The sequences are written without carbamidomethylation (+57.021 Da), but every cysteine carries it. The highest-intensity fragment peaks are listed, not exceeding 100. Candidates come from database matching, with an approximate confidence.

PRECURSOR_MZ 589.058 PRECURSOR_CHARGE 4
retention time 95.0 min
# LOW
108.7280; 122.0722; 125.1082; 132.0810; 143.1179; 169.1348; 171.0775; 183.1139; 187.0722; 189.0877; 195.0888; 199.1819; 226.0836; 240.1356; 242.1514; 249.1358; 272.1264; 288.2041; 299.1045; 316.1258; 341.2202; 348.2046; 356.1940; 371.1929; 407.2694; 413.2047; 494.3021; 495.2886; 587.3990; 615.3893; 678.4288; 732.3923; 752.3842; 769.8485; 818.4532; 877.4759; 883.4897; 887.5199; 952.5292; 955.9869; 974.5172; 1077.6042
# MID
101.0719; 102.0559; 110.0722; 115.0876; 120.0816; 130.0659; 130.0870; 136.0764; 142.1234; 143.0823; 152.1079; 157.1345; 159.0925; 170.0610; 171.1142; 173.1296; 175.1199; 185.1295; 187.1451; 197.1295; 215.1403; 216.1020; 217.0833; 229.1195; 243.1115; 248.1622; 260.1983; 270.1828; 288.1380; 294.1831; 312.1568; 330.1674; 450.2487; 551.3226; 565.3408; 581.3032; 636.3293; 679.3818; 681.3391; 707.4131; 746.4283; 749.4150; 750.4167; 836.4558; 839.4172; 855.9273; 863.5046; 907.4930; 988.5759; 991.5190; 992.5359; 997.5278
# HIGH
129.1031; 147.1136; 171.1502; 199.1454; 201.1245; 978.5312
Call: LTDLTVGHENYINHMNQILK (confident, 99%)
Mods: none; Chemical formula: C103H165N29O32S; Intensity explained: 21%; Bonds covered: 11 of 19; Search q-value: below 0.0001; Species: Candida albicans; Order not shown by the fragments: L1-T2, T5-V6, G7-I12, N16-Q17
Annotated peaks: 129.10: y1-H2O | 147.11: y1 | 187.15: y3^2 | 110.07: Imm-H | 130.09: y1-NH3 | 136.08: Imm-Y | 215.14: b2 | 330.17: b3 | 312.16: b3-H2O | 260.20: y2 | 102.06: Imm-E | 197.13: b2-H2O | 855.93: y14^2 | 997.53: y8 | 746.43: y6 | 101.07: Imm-Q | 955.99: y16^2 | 883.49: y7 | 615.39: y5
Likely also present: VVAAEGVGSLFK (2+), giving 199.15: b2 | 270.18: b3 | 294.18: y2 | 341.22: b4 | 407.27: y3 | 494.30: y4 | 551.32: y5 | 707.41: y7 | 836.46: y8 | 907.49: y9 | 978.53: y10 | 1077.60: y11

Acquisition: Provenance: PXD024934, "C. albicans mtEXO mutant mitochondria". Organism(s): Candida albicans. The sample: material: isolated mitochondria; extract: FASP trypsin digest. Proteolytic enzyme: trypsin. Mass spectrometer LTQ Orbitrap Elite, fragmentation HCD.